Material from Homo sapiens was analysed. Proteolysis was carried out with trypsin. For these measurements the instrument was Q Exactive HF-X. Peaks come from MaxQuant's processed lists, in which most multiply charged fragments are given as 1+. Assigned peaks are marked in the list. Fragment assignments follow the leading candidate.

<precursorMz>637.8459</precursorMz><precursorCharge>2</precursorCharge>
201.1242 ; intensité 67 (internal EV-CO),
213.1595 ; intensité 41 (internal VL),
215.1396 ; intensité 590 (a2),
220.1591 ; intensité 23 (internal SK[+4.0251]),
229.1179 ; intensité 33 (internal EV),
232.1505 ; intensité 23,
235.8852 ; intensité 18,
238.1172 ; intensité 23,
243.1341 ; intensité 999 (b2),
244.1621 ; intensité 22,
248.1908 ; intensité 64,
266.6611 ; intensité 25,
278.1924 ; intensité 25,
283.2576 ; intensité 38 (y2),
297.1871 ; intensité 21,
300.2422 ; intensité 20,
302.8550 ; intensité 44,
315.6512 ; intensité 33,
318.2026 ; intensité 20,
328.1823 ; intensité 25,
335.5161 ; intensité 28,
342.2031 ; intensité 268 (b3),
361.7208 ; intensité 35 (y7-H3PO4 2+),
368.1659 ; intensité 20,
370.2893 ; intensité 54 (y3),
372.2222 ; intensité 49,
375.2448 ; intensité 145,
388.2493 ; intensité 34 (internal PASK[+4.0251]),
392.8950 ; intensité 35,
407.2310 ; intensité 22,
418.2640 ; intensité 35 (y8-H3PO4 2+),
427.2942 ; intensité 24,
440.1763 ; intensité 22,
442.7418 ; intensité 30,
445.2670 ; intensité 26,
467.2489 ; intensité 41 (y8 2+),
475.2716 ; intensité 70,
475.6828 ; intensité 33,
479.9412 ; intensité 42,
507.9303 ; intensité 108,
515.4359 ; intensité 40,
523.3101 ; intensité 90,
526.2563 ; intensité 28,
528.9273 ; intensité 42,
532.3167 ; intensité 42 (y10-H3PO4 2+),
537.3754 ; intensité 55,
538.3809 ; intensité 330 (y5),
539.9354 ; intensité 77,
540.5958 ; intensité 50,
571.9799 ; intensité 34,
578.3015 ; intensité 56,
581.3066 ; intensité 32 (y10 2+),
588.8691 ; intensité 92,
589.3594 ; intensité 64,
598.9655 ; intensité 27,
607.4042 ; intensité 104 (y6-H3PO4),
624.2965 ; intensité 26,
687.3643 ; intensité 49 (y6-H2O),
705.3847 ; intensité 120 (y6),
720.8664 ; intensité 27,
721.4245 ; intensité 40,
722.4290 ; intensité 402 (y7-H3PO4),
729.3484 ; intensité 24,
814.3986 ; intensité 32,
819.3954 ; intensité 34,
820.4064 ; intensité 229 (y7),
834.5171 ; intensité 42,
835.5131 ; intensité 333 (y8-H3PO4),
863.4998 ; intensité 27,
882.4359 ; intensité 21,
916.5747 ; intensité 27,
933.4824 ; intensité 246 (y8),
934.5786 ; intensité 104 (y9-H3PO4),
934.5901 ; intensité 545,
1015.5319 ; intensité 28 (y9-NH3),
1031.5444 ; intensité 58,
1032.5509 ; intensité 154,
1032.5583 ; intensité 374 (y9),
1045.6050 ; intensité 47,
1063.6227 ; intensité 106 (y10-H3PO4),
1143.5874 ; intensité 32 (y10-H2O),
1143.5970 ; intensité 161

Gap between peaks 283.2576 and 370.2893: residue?
The spacing of 87.0317 matches serine (S), whose residue mass is 87.0320.

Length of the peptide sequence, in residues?
Its length is 11 residues.

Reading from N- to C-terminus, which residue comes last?
That is lysine (K).

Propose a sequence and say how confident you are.
IEVLDS[+79.9663]PASK[+4.0251]K[+4.0251] (prob. 99%)